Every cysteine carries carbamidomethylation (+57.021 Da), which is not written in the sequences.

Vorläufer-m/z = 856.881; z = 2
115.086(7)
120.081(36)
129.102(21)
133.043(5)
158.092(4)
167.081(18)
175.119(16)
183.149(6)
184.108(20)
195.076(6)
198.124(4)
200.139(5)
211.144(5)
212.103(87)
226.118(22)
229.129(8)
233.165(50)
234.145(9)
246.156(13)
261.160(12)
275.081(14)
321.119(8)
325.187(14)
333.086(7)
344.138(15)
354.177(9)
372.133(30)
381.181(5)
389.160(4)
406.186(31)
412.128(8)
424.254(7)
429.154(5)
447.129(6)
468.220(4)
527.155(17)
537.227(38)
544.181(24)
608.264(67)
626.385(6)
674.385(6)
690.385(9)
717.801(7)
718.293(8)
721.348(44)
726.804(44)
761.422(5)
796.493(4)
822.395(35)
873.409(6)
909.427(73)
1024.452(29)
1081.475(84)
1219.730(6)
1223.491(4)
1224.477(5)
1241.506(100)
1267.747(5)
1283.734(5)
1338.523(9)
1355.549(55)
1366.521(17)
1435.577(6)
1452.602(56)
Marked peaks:
120.081,imm. F
133.043,imm. C(cam)
158.092,y1-NH3
175.119,y1
183.149,internal-LP-CO
184.108,internal-PN-CO
211.144,internal-LP
212.103,internal-PN
229.129,y2-NH3
233.165,a2
246.156,y2
261.160,b2
275.081,internal-NC
325.187,internal-LPN
333.086,internal-CGD
372.133,internal-PNC
389.160,y3-NH3
406.186,y3
429.154,internal-PNCG
447.129,internal-NCGD
537.227,y4
544.181,internal-PNCGD
608.264,y5
717.801,y13-H2O^2+
718.293,y13-NH3^2+
721.348,y6
726.804,y13^2+
822.395,y7
909.427,y8
1024.452,y9
1081.475,y10
1223.491,y11-H2O
1224.477,y11-NH3
1241.506,y11
1338.523,y12-NH3
1355.549,y12
1435.577,y13-NH3
1452.602,y13
Putative IDs:
1) FLPNCGDSTLAMCAR	99%
Chemical formula: C70H113N21O23S3
Intensity explained: 82%
Source protein: DDB1- and CUL4-associated factor 8-like protein 2 (DCAF8L2, P0C7V8)
Protein's organism: Homo sapiens
Neutral mass: 1711.747 Da
Stretches of unproven order: F1-L2

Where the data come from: Organism of origin: Homo sapiens. Conditions of this sample: clinical group: histologically normal; time: adult; material: testis; extract: basic reversed-phase peptide fractionation; method: basic reversed-phase fractionation, LTQ Orbitrap Elite; fraction: 20. Proteolysis: trypsin. For these spectra the fragmentation method was HCD.